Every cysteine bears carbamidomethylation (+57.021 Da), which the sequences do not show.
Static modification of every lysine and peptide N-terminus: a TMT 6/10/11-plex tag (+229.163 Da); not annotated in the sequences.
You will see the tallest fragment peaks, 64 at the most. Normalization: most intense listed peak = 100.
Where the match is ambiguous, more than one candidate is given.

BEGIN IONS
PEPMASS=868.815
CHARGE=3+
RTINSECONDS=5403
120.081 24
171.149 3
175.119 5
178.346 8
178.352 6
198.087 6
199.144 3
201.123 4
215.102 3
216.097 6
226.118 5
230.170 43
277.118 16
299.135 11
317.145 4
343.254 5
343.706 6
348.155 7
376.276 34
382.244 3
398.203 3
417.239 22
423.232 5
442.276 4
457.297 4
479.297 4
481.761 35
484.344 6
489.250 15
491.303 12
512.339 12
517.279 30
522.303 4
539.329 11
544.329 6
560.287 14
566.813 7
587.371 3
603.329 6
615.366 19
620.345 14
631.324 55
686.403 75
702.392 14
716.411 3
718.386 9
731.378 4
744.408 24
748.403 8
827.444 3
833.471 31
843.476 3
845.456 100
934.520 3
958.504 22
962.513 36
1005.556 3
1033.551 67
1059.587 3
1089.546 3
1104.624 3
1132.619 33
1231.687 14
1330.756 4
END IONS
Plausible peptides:
- INSAAFEAVVVTNTIPQEDK (99%)
Bond coverage: 17 of 19 | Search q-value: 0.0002 | Protein's organism: Mus musculus | Neutral mass: 2603.423 Da
Matched peaks:
y5: 845.46
b5: 686.40
b8: 1033.55
cleaved tag: 230.17
b7: 962.51
y1: 376.28
b9: 1132.62
b6: 833.47
immonium F: 120.08
b4: 615.37
internal FE: 277.12
b10: 1231.69
y3: 620.35
y2: 491.30
internal TNT-H2O: 299.14
y4: 748.40
internal AFE: 348.16
internal TN: 216.10
b3: 544.33
internal TN-H2O: 198.09
internal PQ: 226.12
y5++: 423.23
b1: 343.25
internal TNT: 317.15
y4-NH3: 731.38
b2: 457.30
b11: 1330.76
internal VT: 201.12
a7: 934.52
internal VV-CO: 171.15
a9: 1104.62
y7: 1059.59
y5-H2O: 827.44
a8: 1005.56
internal VV: 199.14
a4: 587.37
Looks chimeric with: SGDAAIVDMVPGKPM(+15.99)CVESFSDYPPLGR [z=4] - y1 175.12, y4 442.28, b3 489.25, y5 539.33, b4 560.29, b5 631.32, y6 702.39, b6 744.41, b7 843.48, b8 958.50, b9 1089.55

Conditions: Species listed for the study: Homo sapiens and Mus musculus. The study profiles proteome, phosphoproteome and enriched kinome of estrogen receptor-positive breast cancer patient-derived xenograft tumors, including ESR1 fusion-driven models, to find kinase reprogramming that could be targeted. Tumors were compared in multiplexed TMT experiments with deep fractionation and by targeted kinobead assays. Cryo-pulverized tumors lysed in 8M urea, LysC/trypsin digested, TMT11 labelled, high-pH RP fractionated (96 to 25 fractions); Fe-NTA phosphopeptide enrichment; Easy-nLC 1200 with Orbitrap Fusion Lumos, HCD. The sample: material: patient-derived xenograft tumor; clinical group: ER-positive breast cancer; fraction: 05. The protease used was trypsin. Peptide fragmentation: HCD.